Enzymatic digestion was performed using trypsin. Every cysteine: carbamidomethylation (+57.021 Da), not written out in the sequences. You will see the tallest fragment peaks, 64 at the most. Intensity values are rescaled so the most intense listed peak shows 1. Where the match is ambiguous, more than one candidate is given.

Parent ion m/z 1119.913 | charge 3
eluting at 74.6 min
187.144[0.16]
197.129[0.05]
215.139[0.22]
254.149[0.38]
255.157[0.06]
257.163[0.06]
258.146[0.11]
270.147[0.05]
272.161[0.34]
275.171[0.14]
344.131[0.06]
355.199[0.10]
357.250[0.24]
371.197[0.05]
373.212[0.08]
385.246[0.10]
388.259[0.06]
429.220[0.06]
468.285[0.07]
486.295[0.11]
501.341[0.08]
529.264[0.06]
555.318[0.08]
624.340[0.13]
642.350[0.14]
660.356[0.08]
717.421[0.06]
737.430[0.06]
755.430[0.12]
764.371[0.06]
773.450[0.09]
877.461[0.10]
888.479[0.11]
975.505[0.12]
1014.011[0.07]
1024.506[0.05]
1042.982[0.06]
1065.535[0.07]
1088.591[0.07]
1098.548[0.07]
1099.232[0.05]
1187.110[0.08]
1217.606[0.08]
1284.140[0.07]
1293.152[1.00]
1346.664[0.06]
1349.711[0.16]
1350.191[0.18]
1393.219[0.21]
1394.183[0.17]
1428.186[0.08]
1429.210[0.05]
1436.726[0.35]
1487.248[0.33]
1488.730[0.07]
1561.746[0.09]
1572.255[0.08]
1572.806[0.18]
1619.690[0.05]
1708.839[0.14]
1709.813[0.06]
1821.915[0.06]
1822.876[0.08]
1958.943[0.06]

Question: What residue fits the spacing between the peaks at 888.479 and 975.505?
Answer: For a gap of 87.026, the match is serine (S), with residue mass 87.032.

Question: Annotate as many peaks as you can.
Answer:
ion	m/z
a(2)+	187.144
b(2)-H2O+	197.129
b(2)+	215.139
b(3)-H2O+	254.149
y(2)-H2O+	257.163
y(2)-NH3+	258.146
b(3)+	272.161
y(2)+	275.171
a(4)+	357.250
int. TGLT	373.212
b(4)+	385.246
y(3)+	388.259
b(5)-H2O+	468.285
b(5)+	486.295
y(4)+	501.341
b(6)-H2O+	555.318
b(7)-H2O+	642.350
b(7)+	660.356
y(6)+	717.421
b(8)-H2O+	755.430
b(8)+	773.450
y(8)+	888.479
y(9)+	975.505
y(10)+	1088.591
b(11)-H2O+	1098.548
y(21)++	1187.110
y(23)-H2O++	1284.140
y(23)++	1293.152
y(12)+	1346.664
y(24)++	1349.711
y(25)++	1393.219
y(26)-NH3++	1428.186
b(27)++	1429.210
y(26)++	1436.726
y(27)++	1487.248
y(14)+	1561.746
y(15)+	1708.839
y(16)+	1821.915
y(17)+	1958.943

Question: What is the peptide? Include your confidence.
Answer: LTGLTSSIPDMILGHLFSQEELSGNSELIQK
Probability correct: 99%

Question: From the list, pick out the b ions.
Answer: b2, b3, b4, b5, b7, b8 and b27.

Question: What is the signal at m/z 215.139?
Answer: For m/z 215.139, the assignment is b(2)+: the first 2 residues (LT), charge 1+.